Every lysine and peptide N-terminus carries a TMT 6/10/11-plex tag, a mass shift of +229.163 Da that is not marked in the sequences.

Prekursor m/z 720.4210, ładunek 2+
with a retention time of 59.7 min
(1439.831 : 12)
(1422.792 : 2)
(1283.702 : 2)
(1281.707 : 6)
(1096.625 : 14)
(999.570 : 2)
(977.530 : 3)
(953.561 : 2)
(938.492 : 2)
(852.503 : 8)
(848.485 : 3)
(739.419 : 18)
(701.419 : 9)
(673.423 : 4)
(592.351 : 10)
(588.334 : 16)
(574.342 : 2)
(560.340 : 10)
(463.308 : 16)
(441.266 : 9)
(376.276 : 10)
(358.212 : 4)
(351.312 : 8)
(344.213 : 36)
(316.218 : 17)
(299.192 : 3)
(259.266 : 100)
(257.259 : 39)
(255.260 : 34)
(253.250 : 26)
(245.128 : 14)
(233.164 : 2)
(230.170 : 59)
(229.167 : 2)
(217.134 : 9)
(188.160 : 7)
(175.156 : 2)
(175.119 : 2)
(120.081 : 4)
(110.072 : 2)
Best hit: DRSIFESK
Certainty: 99%
Modifications: only the fixed ones | Theoretical neutral mass: 1438.8186 Da | Error: +6.2 ppm | Matched intensity: 35% | Organism: Pisum sativum | Observed mass: 1438.827 Da | Order taken from the database: D1-S3
Fragment matches:
(1439.831 : 12) = p
(1422.792 : 2) = ?
(1283.702 : 2) = ?
(1281.707 : 6) = ?
(1096.625 : 14) = ?
(999.570 : 2) = ?
(977.530 : 3) = b6
(953.561 : 2) = ?
(938.492 : 2) = ?
(852.503 : 8) = y5
(848.485 : 3) = b5
(739.419 : 18) = y4
(701.419 : 9) = b4
(673.423 : 4) = a4
(592.351 : 10) = y3
(588.334 : 16) = b3
(574.342 : 2) = y3-18
(560.340 : 10) = a3
(463.308 : 16) = y2
(441.266 : 9) = ?
(376.276 : 10) = y1
(358.212 : 4) = ?
(351.312 : 8) = ?
(344.213 : 36) = ?
(316.218 : 17) = ?
(299.192 : 3) = ?
(259.266 : 100) = ?
(257.259 : 39) = ?
(255.260 : 34) = ?
(253.250 : 26) = ?
(245.128 : 14) = ?
(233.164 : 2) = ?
(230.170 : 59) = tag ion
(229.167 : 2) = ?
(217.134 : 9) = ?
(188.160 : 7) = ?
(175.156 : 2) = ?
(175.119 : 2) = ?
(120.081 : 4) = F immonium
(110.072 : 2) = ?

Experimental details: The sample was taken from Lathyrus oleraceus subsp. oleraceus. Experimental condition: material: seed protein isolate. Digestion protease: trypsin. Spectrometer: Q Exactive.